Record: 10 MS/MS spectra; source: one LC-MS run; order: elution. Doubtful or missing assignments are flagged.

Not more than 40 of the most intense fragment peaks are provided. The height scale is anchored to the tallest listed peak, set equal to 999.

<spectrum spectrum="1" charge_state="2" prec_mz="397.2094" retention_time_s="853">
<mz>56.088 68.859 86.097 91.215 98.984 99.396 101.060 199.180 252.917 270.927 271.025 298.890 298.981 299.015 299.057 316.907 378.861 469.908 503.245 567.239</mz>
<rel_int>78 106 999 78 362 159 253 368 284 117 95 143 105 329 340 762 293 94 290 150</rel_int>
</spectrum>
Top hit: no peptide assigned

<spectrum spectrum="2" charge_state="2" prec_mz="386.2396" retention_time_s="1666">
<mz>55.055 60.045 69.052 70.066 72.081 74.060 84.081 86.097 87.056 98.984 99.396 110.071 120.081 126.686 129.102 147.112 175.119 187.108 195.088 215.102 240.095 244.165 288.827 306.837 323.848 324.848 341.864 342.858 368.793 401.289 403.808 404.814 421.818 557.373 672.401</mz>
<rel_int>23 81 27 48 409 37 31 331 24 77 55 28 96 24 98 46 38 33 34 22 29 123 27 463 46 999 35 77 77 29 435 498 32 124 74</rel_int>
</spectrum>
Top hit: VDGVLIR
Chance of being right: 0.45
Identified fragments: y1 175.119, y3 401.289, y5 557.373, y6 672.401, b2 215.102, a2 187.108, imm(V) 72.081, imm(L/I) 86.097

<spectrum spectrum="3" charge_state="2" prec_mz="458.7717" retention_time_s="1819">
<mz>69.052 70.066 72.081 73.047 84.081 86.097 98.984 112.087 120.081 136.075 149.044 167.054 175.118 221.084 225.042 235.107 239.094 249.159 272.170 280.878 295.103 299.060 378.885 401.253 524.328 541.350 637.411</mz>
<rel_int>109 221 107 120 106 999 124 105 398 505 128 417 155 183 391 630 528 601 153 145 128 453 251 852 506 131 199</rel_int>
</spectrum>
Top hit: no reliable match

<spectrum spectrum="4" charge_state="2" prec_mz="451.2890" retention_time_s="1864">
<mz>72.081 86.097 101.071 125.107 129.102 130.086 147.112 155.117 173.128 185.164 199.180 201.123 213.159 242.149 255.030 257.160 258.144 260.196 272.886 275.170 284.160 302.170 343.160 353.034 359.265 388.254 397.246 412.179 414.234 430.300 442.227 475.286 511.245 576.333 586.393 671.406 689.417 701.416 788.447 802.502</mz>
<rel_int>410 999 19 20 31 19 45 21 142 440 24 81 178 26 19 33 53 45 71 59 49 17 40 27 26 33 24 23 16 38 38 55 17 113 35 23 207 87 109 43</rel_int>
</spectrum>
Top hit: VLLTSLQK
Chance of being right: 0.99
Mods: none; Elemental formula: C41H76N10O12; Calculated mass: 900.5644 Da; Intensity explained: 82%; Bond coverage: 7 of 7
Identified fragments: y1 147.112, y2 275.170, y3 388.254, y4 475.286, y5 576.333, y6 689.417, y7 802.502, b2 213.159, y1-H2O 129.102, y1-NH3 130.086, y2-H2O 257.160, y2-NH3 258.144, y6-H2O 671.406, a2 185.164, int(SL-CO) 173.128, int(SL) 201.123, int(LQ) 242.149, int(LTS-H2O) 284.160, int(LTS) 302.170, imm(V) 72.081, imm(L/I) 86.097, imm(Q) 101.071

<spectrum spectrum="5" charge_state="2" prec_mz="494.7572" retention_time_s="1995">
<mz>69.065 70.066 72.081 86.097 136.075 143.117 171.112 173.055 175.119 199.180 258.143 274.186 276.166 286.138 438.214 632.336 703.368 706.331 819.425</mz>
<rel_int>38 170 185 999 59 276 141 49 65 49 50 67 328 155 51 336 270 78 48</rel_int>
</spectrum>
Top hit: DGLAGALDTR
Chance of being right: 0.90
Mods: none; Elemental formula: C40H69N13O16; Calculated mass: 987.4985 Da; Intensity explained: 78%; Bond coverage: 5 of 9
Identified fragments: y1 175.119, y2 276.166, y6 632.336, y7 703.368, b2 173.055, b3 286.138, a3 258.143, int(GL-CO) 143.117, int(GL) 171.112, imm(L/I) 86.097

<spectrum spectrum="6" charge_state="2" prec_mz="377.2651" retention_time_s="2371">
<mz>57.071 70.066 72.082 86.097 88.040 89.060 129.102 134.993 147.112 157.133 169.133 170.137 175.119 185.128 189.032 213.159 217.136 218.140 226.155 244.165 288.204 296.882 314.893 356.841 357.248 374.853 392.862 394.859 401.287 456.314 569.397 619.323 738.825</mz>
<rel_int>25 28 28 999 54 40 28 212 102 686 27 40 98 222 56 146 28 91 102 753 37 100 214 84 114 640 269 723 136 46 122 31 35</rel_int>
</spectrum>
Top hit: ALLVIPK
Chance of being right: 0.90
Mods: none; Elemental formula: C37H68N8O8; Calculated mass: 752.5160 Da; Intensity explained: 53%; Bond coverage: 5 of 6
Identified fragments: y1 147.112, y2 244.165, y3 357.248, y4 456.314, y5 569.397, b2 185.128, y1-H2O 129.102, y2-H2O 226.155, a2 157.133, int(LV) 213.159, imm(P) 70.066, imm(V) 72.082, imm(L/I) 86.097

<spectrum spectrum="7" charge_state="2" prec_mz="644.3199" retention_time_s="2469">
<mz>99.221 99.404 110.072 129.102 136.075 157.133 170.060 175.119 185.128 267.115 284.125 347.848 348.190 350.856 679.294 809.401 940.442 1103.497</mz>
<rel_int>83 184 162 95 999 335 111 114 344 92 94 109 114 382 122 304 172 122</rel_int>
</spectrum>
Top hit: LAYMIQEYEK
Chance of being right: 0.75
Identified fragments: y6 809.401, y7 940.442, y8 1103.497, b2 185.128, b3 348.190, y1-H2O 129.102, y5-NH3 679.294, a2 157.133, imm(Y) 136.075

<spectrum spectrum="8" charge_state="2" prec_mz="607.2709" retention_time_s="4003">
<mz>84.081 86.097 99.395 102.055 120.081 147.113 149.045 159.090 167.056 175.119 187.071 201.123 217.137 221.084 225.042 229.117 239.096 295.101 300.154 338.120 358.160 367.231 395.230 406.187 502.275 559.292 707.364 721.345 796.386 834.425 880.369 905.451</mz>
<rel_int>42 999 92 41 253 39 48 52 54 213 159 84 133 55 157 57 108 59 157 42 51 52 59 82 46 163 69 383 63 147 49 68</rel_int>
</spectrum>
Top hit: unassigned

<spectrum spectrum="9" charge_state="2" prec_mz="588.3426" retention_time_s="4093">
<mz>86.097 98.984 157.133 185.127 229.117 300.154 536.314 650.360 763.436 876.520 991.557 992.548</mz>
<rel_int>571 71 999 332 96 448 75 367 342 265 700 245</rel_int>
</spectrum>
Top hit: ALDLLSKM[Oxidation]LR
Chance of being right: 0.85
Mods: oxidation on M8; Elemental formula: C51H94N14O15S; Calculated mass: 1174.6744 Da; Intensity explained: 91%; Bond coverage: 4 of 9
Identified fragments: y5 650.360, y6 763.436, y7 876.520, y8 991.557, b2 185.127, b3 300.154, a2 157.133, int(LD) 229.117, imm(L/I) 86.097

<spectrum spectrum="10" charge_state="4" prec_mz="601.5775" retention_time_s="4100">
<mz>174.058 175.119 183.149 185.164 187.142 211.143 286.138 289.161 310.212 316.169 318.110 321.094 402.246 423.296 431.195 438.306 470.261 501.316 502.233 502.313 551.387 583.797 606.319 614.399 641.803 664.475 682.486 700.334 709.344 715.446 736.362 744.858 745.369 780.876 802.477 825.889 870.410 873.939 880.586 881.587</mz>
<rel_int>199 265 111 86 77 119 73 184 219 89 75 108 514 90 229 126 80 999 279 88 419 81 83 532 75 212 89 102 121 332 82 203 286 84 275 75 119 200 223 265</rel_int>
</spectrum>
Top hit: none found

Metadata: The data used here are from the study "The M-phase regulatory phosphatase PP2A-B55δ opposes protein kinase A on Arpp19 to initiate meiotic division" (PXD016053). The sample was sourced from Xenopus laevis. The study asks which phosphatase dephosphorylates Arpp19 at serine 109 to release Xenopus oocytes from prophase arrest in response to progesterone, and identifies PP2A-B55δ. Proteomic analysis by LC-MS/MS was used in support of this work. Proteins trypsin-digested overnight, desalted on ZipTip C18; nanoLC (50 cm PepMap C18, 98 min gradient) on Q Exactive Plus, full scan 70,000 resolution, HCD Top20 data-dependent MS/MS. For digestion, trypsin was used. Instrument of acquisition: Q Exactive Plus.